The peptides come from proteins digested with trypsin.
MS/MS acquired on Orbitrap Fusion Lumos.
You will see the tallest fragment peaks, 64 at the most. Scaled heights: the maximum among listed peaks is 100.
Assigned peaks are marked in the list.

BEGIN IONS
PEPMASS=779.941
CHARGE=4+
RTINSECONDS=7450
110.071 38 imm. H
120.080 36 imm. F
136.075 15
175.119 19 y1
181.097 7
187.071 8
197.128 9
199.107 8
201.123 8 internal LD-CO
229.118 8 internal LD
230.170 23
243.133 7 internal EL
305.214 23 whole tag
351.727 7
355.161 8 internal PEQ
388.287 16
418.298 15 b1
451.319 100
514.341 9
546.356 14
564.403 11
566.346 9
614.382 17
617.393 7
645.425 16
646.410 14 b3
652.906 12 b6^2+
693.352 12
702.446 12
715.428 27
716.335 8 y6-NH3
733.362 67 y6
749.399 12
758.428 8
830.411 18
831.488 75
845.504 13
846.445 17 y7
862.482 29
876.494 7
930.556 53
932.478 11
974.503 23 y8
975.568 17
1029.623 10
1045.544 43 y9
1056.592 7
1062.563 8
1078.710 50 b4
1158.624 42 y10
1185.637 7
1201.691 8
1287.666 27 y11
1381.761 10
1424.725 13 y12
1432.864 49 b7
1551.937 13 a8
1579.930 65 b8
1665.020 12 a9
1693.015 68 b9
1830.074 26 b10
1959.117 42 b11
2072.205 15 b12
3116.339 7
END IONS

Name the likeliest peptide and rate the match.
(tmtpro)-LLDK(tmtpro)PEQFLHELAQIPNFAER
Match confidence: very strong
Likely also present: (tmtpro)-LQVGEVVTTIPTIGFNVETVTYK(tmtpro) (4+), giving 451.32 [y1]; 546.36 [b2]; 614.38 [y2]; 645.43 [b3]; 702.45 [b4]; 715.43 [y3]; 831.49 [b5]; 930.56 [b6]; 1029.62 [b7]